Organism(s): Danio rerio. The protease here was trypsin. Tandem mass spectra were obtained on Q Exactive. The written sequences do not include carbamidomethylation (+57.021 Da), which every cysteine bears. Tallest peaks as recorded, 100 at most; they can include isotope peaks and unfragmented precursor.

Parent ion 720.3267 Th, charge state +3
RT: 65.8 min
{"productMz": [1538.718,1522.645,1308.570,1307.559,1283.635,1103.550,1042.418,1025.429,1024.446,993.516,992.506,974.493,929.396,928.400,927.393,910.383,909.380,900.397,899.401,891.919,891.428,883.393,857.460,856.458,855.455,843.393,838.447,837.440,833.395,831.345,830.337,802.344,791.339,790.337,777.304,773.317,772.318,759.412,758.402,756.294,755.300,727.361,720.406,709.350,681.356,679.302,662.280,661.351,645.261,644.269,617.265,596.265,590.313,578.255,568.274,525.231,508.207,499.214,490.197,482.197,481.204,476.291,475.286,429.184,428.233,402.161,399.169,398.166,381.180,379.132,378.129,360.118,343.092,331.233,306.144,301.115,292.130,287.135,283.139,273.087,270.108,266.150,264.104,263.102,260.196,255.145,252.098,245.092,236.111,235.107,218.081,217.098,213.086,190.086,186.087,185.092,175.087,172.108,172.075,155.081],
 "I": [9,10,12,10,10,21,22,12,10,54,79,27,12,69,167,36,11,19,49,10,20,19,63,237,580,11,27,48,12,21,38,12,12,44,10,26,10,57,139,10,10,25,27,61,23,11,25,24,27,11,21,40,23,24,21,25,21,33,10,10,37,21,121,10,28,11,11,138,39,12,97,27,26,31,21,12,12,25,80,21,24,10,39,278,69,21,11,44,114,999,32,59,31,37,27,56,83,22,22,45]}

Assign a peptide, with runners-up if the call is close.
  DFDPGQDTYQHPPADGSALK | 99%

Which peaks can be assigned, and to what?
155.081 int(PG), 185.092 int(DP-CO), 186.087 int(GQ), 213.086 int(DP), 235.107 a_2, 236.111 a_2+i, 245.092 b_2-H2O, 260.196 y_2, 263.102 b_2, 264.104 b_2+i, 266.150 int(PPA), 270.108 int(DPG), 283.139 int(PGQ), 292.130 int(YQ), 301.115 int(GQD), 331.233 y_3, 360.118 b_3-H2O, 378.129 b_3, 379.132 b_3+i, 398.166 int(DPGQ), 399.169 int(DPGQ)+i, 402.161 int(GQDT), 428.233 y_9²⁺, 429.184 int(YQH), 475.286 y_5, 476.291 y_5+i, 499.214 int(PGQDT), 525.231 int(PPADGS), 590.313 y_6, 661.351 y_7, 662.280 int(PGQDTY), 758.402 y_8, 759.412 y_8+i, 837.440 y_9-H2O, 838.447 y_9-H2O+i, 855.455 y_9, 856.458 y_9+i, 857.460 y_9+2i, 891.428 y_17²⁺, 992.506 y_10, 993.516 y_10+i, 1103.550 y_11-NH3, 1283.635 y_12

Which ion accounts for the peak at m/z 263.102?
Peak at m/z 263.102, assigned b_2: the first 2 residues (DF), charge 1+.

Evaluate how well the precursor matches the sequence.
The error is -1.0 ppm, given a calculated m/z of 720.3274.

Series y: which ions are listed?
y2, y3, y5, y6, y7, y8, y9, y10, y12 and y17.

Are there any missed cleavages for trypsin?
None present.